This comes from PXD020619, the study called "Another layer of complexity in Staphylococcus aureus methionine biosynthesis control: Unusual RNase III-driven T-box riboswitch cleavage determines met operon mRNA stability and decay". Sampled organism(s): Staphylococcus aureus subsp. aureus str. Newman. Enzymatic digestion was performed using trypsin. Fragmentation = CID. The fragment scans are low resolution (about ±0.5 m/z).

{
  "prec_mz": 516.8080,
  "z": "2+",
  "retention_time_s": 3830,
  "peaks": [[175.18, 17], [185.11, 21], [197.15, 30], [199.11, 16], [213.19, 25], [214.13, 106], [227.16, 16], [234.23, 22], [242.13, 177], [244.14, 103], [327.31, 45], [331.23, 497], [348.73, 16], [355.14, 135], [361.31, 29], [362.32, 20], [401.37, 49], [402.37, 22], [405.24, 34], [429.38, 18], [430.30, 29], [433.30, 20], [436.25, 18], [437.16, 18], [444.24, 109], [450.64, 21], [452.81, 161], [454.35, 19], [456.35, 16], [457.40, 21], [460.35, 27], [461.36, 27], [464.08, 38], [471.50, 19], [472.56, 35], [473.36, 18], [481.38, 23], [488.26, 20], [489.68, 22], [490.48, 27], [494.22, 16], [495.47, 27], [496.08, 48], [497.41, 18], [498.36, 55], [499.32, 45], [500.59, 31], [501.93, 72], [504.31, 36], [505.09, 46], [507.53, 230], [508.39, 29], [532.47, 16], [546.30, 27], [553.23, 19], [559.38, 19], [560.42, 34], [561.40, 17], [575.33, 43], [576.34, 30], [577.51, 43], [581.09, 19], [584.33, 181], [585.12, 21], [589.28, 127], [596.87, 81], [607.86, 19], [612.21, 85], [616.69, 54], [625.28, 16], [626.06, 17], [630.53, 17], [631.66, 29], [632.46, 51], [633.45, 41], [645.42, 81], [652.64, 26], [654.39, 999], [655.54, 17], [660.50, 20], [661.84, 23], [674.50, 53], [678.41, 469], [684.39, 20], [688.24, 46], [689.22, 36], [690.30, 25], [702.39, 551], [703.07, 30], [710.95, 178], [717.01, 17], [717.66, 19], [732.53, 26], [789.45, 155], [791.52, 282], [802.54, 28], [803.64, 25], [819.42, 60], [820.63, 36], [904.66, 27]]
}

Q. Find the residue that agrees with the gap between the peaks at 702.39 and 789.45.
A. That is a gap of 87.06, so it matches serine (S) (residue mass 87.03).

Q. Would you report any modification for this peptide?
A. No, none.

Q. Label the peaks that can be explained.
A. [(244.14, "y2 +PK"), (331.23, "y3 +S"), (444.24, "y4 +I"), (678.41, "y6 +YA"), (791.52, "y7 +I"), (452.81, "y8(2+) +I"), (242.13, "b3 +GAI"), (355.14, "b4 +I"), (589.28, "b6 +YA"), (702.39, "b7 +I"), (789.45, "b8 +S"), (684.39, "b7-18"), (214.13, "a3"), (327.31, "a4"), (507.53, "p-18(2+)")]

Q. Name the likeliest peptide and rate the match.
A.
1) GAIIYAISPK (prob. 99%)

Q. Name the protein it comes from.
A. Uncharacterized protein (NWMN_0347, A0A0H3K6W6), residues 222 to 231.